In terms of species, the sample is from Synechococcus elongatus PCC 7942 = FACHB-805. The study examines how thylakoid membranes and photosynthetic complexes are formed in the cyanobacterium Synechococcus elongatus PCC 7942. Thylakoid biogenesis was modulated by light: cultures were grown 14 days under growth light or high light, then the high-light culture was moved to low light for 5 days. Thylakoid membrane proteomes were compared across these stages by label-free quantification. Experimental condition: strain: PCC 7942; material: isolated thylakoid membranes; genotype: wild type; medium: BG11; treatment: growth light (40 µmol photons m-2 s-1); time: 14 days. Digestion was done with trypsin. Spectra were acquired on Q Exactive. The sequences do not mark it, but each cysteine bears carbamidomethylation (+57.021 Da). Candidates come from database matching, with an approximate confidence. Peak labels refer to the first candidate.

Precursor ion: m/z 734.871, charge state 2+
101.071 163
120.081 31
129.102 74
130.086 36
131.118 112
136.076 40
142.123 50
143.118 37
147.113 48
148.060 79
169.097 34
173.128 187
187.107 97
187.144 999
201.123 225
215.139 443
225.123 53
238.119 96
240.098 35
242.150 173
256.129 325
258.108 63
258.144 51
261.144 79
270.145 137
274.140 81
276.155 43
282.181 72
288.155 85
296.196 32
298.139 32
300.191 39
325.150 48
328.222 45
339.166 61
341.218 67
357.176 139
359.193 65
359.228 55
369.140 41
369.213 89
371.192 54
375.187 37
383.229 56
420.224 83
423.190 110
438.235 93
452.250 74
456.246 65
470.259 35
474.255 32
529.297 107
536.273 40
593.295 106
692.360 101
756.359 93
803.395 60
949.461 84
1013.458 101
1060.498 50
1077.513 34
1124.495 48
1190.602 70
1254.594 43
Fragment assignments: 147.113 (y1 +K), 276.155 (y2 +E), 423.190 (y3 +M(+15.99)), 536.273 (y4 +L), 593.295 (y5 +G), 756.359 (y6 +Y), 1013.458 (y8 +EQ), 1254.594 (y10 +LQ), 215.139 (b2 +TI), 328.222 (b3 +L), 129.102 (y1-18), 130.086 (y1-17), 258.144 (y2-18), 359.193 (y3-64), 529.297 (y5-64), 692.360 (y6-64), 949.461 (y8-64), 1077.513 (y9-64), 1124.495 (y9-17), 1190.602 (y10-64), 187.144 (a2), 371.192 (internal-LQE), 101.071 (Imm-Q), 136.076 (Imm-Y)
Peptide: TILQEQYGLM(+15.99)EK
Posterior probability: 0.99
Could also be: none close
Mods: oxidation on M10
Monoisotopic mass: 1467.7279 Da
Share of listed intensity explained: 48%
Backbone bonds with an ion: 9 of 11
Order taken from the database: T1-I2, E5-Q6